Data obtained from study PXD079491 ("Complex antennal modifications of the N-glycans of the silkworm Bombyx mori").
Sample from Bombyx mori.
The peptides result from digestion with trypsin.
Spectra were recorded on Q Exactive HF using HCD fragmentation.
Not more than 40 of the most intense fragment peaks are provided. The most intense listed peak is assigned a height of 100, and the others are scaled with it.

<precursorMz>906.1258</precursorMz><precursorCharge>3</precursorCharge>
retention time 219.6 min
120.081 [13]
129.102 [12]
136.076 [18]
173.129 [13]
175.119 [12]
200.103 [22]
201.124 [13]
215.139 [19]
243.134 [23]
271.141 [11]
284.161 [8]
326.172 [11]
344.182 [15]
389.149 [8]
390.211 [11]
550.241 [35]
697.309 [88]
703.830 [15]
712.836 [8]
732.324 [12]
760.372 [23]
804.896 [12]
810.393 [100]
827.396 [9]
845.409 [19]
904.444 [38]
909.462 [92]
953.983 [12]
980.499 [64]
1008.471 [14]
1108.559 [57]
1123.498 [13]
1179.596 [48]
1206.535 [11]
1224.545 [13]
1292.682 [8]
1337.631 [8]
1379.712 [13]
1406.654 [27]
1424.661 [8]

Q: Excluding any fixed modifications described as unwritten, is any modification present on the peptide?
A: Yes, namely carbamidomethylation on C5 and carbamidomethylation on C20.

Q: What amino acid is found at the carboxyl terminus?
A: Arginine [R].

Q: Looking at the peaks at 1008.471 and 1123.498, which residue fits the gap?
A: Measured gap 115.027 versus residue mass 115.027: a match to aspartate (D).

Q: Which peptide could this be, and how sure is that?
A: LETLC[+57.0215]DLYDTLSIAQAVIFC[+57.0215]NTR (0.99)

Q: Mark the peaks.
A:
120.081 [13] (imm. F)
129.102 [12] (n/a)
136.076 [18] (imm. Y)
173.129 [13] (int. LS-CO)
175.119 [12] (y1+)
200.103 [22] (int. AQ)
201.124 [13] (int. LS)
215.139 [19] (a2+)
243.134 [23] (b2+)
271.141 [11] (int. AQA)
284.161 [8] (n/a)
326.172 [11] (b3-H2O+)
344.182 [15] (b3+)
389.149 [8] (int. LC[+57.0215]D)
390.211 [11] (y3+)
550.241 [35] (y4+)
697.309 [88] (y5+)
703.830 [15] (n/a)
712.836 [8] (n/a)
732.324 [12] (b6+)
760.372 [23] (n/a)
804.896 [12] (n/a)
810.393 [100] (y6+)
827.396 [9] (b7-H2O+)
845.409 [19] (b7+)
904.444 [38] (n/a)
909.462 [92] (y7+)
953.983 [12] (n/a)
980.499 [64] (y8+)
1008.471 [14] (b8+)
1108.559 [57] (y9+)
1123.498 [13] (b9+)
1179.596 [48] (y10+)
1206.535 [11] (b10-H2O+)
1224.545 [13] (b10+)
1292.682 [8] (y11+)
1337.631 [8] (b11+)
1379.712 [13] (y12+)
1406.654 [27] (b12-H2O+)
1424.661 [8] (b12+)